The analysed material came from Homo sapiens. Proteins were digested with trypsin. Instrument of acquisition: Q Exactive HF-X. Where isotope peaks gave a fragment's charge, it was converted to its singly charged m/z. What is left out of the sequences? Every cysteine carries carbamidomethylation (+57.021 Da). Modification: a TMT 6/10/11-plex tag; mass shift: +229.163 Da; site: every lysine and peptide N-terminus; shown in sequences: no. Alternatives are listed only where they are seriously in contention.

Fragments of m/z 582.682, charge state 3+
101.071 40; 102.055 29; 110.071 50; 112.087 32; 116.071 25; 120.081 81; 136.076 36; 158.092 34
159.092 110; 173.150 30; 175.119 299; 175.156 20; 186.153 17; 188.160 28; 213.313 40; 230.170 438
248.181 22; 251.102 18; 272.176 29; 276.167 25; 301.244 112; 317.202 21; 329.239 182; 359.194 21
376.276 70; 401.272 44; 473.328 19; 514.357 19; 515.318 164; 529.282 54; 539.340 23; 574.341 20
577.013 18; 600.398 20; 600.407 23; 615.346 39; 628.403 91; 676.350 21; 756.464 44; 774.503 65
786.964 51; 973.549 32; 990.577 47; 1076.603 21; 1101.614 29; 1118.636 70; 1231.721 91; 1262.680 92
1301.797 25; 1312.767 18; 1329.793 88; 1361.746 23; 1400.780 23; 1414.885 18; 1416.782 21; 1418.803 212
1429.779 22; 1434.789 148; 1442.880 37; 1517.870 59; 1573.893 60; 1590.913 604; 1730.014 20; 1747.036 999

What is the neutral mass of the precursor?
1745.024 Da, the result of (m/z minus 1.00728) times 3.

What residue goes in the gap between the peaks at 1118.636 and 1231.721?
They sit 113.085 apart, and that matches leucine or isoleucine (L/I) (residue mass 113.084).

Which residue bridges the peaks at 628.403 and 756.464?
Gap of 128.061 observed, consistent with residue mass 128.059 for glutamine (Q).

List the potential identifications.
  VWLQSEKLER, 0.99

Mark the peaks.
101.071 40 immonium Q; 102.055 29 immonium E; 110.071 50 unassigned; 112.087 32 immonium R-NH3; 116.071 25 unassigned; 120.081 81 unassigned; 136.076 36 unassigned; 158.092 34 y1-NH3
159.092 110 immonium W; 173.150 30 unassigned; 175.119 299 y1; 175.156 20 unassigned; 186.153 17 unassigned; 188.160 28 unassigned; 213.313 40 unassigned; 230.170 438 whole tag
248.181 22 unassigned; 251.102 18 unassigned; 272.176 29 unassigned; 276.167 25 unassigned; 301.244 112 a1; 317.202 21 unassigned; 329.239 182 b1; 359.194 21 unassigned
376.276 70 unassigned; 401.272 44 unassigned; 473.328 19 unassigned; 514.357 19 unassigned; 515.318 164 b2; 529.282 54 unassigned; 539.340 23 unassigned; 574.341 20 int SEK
577.013 18 unassigned; 600.398 20 unassigned; 600.407 23 a3; 615.346 39 unassigned; 628.403 91 b3; 676.350 21 unassigned; 756.464 44 b4; 774.503 65 y4
786.964 51 unassigned; 973.549 32 y6-NH3; 990.577 47 y6; 1076.603 21 unassigned; 1101.614 29 y7-NH3; 1118.636 70 y7; 1231.721 91 y8; 1262.680 92 unassigned
1301.797 25 a7; 1312.767 18 b7-NH3; 1329.793 88 b7; 1361.746 23 unassigned; 1400.780 23 y9-NH3; 1414.885 18 a8; 1416.782 21 unassigned; 1418.803 212 unassigned
1429.779 22 unassigned; 1434.789 148 unassigned; 1442.880 37 b8; 1517.870 59 unassigned; 1573.893 60 unassigned; 1590.913 604 unassigned; 1730.014 20 unassigned; 1747.036 999 unassigned